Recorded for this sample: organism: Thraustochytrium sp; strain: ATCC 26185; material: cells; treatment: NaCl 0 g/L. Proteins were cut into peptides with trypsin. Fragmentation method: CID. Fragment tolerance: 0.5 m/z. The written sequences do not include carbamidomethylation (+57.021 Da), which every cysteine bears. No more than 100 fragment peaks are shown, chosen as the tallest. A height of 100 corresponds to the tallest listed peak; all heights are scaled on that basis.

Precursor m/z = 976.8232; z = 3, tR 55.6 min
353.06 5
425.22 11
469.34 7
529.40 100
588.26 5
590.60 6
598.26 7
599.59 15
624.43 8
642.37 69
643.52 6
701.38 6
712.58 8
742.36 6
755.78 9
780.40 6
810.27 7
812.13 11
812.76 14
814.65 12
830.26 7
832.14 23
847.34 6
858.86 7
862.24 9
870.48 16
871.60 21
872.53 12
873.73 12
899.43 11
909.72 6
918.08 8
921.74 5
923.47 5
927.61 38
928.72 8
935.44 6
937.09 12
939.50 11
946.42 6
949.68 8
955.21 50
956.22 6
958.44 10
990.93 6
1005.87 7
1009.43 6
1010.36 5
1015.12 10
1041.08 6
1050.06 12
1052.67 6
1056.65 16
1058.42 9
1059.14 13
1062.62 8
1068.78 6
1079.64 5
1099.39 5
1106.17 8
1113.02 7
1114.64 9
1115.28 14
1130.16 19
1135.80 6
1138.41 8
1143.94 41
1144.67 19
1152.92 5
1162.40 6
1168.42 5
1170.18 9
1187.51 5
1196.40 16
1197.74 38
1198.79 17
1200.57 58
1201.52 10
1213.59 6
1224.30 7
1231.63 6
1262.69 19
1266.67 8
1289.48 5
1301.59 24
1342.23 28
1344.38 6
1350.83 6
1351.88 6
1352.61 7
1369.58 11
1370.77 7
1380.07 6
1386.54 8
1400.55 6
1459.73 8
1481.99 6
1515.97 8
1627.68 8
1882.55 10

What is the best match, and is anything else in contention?
LYKPAVAPEEPAFDVNEMDGILPADAR [very high]

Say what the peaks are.
529.40 y(5); 642.37 y(6); 812.76 y(8); 927.61 y(9); 1058.42 y(10); 1187.51 y(11); 1301.59 y(12); 1515.97 y(14); 832.14 y(15)²⁺; 1262.69 y(24)²⁺; 939.50 y(26)³⁺; 1266.67 b(12); 814.65 b(15)²⁺; 871.60 b(16)²⁺; 1059.14 b(19)²⁺; 1143.94 b(21)²⁺; 1200.57 b(22)²⁺; 1342.23 b(25)²⁺; 624.43 y(6)-H2O; 909.72 y(9)-H2O; 1050.06 b(19)-H2O²⁺; 643.52 y(6) iso1; 928.72 y(9) iso1

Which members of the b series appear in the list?
b12, b15, b16, b19, b21, b22 and b25.

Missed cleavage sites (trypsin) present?
It has none.